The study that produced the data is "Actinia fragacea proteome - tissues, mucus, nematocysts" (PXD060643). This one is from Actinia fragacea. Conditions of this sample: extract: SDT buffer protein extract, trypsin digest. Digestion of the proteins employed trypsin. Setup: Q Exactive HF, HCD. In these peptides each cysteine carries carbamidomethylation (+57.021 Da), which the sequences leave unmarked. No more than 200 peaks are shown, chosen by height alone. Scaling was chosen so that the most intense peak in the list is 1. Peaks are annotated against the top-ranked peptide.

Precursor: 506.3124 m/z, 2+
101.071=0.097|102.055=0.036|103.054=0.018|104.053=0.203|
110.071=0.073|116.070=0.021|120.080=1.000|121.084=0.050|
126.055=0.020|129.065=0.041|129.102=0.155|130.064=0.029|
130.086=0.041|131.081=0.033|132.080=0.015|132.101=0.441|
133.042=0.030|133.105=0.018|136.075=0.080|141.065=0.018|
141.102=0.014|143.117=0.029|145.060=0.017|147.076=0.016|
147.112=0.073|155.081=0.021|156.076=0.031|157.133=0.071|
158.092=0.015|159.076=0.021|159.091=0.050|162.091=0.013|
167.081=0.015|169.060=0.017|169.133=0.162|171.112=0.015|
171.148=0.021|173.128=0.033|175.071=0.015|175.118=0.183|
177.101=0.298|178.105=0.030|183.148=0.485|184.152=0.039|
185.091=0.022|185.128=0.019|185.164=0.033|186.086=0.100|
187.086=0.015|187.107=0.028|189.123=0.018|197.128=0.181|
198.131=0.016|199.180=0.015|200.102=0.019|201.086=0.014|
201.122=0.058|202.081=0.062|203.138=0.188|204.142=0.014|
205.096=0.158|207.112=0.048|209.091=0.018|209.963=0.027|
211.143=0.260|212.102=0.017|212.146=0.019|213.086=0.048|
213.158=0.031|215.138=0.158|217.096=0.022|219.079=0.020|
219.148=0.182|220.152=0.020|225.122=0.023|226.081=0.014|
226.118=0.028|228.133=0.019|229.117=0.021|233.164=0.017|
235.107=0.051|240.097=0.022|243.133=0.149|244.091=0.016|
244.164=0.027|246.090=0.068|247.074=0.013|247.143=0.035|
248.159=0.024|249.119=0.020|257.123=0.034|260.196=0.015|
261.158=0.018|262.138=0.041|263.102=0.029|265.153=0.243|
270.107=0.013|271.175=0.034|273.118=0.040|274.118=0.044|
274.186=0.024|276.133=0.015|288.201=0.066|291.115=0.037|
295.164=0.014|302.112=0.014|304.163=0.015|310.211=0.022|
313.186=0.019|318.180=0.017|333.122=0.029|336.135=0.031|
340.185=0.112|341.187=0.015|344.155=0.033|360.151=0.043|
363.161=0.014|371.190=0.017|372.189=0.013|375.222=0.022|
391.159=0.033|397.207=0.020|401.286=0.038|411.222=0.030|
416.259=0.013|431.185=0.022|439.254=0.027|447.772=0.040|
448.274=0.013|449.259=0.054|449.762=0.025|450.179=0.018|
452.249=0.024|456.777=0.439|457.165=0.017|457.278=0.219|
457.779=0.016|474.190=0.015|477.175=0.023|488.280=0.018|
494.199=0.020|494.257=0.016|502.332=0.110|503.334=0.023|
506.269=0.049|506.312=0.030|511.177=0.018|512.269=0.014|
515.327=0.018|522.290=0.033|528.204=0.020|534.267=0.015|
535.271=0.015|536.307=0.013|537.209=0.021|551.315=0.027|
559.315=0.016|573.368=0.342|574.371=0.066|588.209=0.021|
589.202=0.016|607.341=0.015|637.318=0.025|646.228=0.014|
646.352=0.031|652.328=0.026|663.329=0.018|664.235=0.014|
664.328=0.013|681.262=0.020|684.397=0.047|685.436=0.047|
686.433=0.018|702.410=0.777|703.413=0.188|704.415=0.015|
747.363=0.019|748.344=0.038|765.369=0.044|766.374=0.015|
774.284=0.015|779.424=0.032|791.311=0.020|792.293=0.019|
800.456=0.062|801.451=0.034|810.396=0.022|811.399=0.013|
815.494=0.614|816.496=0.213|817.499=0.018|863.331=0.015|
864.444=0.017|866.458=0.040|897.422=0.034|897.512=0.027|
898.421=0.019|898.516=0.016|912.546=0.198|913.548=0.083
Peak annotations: E immonium (102.06) | y_1-NH3 (158.09) | a_2 (169.13) | y_1 (175.12) | b_2 (197.13) | b_2 iso1 (198.13) | y_2-NH3 (271.18) | y_2 (288.20) | b_3 (310.21) | int PLE (340.19) | int PLE iso1 (341.19) | y_3 (401.29) | int PLEA (411.22) | b_4 (439.25) | y_8-H2O++ (447.77) | y_8-H2O++ iso1 (448.27) | y_8++ (456.78) | y_8++ iso1 (457.28) | y_8++ iso2 (457.78) | y_4 (502.33) | y_4 iso1 (503.33) | prec++ (506.31) | int PLEAT (512.27) | y_5 (573.37) | y_5 iso1 (574.37) | y_6-H2O (684.40) | y_6 (702.41) | y_6 iso1 (703.41) | y_6 iso2 (704.42) | y_7 (815.49) | y_7 iso1 (816.50) | y_7 iso2 (817.50) | y_8 (912.55) | y_8 iso1 (913.55)
Potential peptides: {"VPLEATILR": "secure"}
PTMs: none | Calculated monoisotopic mass: 1010.6124 Da | Share of listed intensity explained: 35% | Order not shown by the fragments: none